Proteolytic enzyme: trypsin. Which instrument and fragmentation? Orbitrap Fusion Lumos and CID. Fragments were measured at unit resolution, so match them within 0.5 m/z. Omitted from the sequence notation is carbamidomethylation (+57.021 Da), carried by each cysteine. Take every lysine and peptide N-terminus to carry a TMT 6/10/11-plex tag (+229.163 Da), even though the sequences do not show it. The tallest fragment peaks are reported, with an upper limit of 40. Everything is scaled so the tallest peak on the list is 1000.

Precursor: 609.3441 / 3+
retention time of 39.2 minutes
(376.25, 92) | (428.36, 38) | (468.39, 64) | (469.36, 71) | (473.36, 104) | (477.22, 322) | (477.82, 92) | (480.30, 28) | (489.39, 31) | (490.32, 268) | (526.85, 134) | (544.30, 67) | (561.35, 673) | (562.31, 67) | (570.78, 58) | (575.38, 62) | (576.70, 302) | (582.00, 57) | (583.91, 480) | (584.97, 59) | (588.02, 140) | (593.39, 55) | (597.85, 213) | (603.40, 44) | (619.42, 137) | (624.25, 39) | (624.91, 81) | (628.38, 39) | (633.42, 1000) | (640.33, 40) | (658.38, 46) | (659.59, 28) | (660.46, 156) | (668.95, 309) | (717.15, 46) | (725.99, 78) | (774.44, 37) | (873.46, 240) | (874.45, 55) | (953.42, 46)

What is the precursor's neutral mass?
Applying (m/z − 1.00728) × 3 yields 1825.010 Da.

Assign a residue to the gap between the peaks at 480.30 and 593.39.
Taking the difference yields 113.09, in agreement with leucine or isoleucine (L/I), residue mass 113.08.

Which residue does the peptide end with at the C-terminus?
The residue is lysine (K).

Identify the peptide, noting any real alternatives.
IHISQEDNVANK (near certain, 99%)

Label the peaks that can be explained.
- y1, 376.25
- y2, 490.32
- y3, 561.35
- y4, 660.46
- y5, 774.44
- b2, 480.30
- b3, 593.39
- b6²⁺, 469.36
- b7²⁺, 526.85
- b8²⁺, 583.91
- b9²⁺, 633.42
- b10²⁺, 668.95
- b11²⁺, 725.99
- y2-NH3, 473.36
- y3-NH3, 544.30
- y3 13C, 562.31